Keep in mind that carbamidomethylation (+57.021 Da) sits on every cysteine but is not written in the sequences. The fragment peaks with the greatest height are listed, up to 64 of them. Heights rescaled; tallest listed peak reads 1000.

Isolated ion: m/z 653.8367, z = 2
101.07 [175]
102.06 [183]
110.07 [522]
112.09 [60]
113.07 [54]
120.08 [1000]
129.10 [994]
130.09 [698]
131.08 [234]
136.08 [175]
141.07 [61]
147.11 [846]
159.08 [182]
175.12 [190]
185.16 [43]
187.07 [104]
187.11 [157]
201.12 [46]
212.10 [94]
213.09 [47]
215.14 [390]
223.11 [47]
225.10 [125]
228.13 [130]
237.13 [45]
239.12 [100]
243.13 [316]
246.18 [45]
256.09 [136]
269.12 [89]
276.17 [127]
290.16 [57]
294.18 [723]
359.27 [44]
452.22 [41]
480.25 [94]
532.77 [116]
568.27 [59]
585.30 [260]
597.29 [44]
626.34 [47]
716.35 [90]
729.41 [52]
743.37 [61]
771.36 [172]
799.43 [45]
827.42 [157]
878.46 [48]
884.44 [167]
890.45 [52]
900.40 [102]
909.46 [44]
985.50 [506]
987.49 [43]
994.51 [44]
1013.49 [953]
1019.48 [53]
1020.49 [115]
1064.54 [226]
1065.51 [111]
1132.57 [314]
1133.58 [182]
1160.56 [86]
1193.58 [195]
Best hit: IEADRLEGEFK (0.99)
Modified residues: none
Formula: C57H91N15O20
Calculated mass: 1305.6565 Da
Error: +1.8 ppm
Matched intensity: 70%
Backbone bonds with an ion: 8 of 10
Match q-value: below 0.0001
Precursor neutral mass: 1305.659 Da
Fragment annotation: 147.11 [y1], 294.18 [y2], 480.25 [y4], 878.46 [y7], 1064.54 [y9], 532.77 [y9^2+], 1193.58 [y10], 597.29 [y10^2+], 243.13 [b2], 585.30 [b5], 827.42 [b7], 884.44 [b8], 1013.49 [b9], 1160.56 [b10], 129.10 [y1-H2O], 130.09 [y1-NH3], 276.17 [y2-H2O], 568.27 [b5-NH3], 215.14 [a2], 799.43 [a7], 985.50 [a9], 1132.57 [a10], 159.08 [AD-CO internal], 187.07 [AD internal], 102.06 [immonium E], 112.09 [immonium R-NH3], 120.08 [immonium F]

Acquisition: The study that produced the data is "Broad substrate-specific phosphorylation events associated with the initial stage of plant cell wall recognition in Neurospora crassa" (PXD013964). The sample comes from Neurospora crassa. Digestion enzyme: trypsin. Instrument for these spectra: Q Exactive.